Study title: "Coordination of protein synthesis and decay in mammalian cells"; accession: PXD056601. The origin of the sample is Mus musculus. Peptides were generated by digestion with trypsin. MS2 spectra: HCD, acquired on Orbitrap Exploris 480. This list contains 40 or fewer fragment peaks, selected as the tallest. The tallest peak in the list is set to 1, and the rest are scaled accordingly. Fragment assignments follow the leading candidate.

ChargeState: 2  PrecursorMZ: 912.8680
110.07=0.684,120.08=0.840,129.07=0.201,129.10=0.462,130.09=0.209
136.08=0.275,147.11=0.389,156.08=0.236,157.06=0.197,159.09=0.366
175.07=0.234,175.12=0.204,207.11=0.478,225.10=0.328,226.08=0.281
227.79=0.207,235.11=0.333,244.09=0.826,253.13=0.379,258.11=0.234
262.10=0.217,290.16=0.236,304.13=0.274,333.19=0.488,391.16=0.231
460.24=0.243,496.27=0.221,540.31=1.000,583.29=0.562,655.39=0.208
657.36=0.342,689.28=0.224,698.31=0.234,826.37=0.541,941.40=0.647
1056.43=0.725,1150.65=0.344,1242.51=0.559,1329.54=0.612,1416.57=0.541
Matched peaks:
| m/z | ion |
|---|---|
| 120.08 | immonium F |
| 244.09 | b(3)-H2O |
| 1056.43 | y(9) |
| 941.40 | y(8) |
| 1329.54 | y(11) |
| 583.29 | y(4) |
| 1242.51 | y(10) |
| 826.37 | y(7) |
| 1416.57 | y(12) |
| 333.19 | y(2) |
| 207.11 | int(SF-CO) |
| 129.10 | y(1)-H2O |
| 147.11 | y(1) |
| 159.09 | immonium W |
| 235.11 | int(SF) |
| 136.08 | immonium Y |
| 175.07 | b(2) |
| 698.31 | y(5) |
| 391.16 | b(4)-H2O |
| 262.10 | b(3) |
| 130.09 | y(1)-NH3 |
| 129.07 | int(GA) |
| 157.06 | b(2)-H2O |
Proposed sequence: SSSFSSWDDGADSYWK - very strong
Mass error: -3.3 ppm; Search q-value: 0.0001; Order not fixed by the main ion series: G10-A11, S13-Y14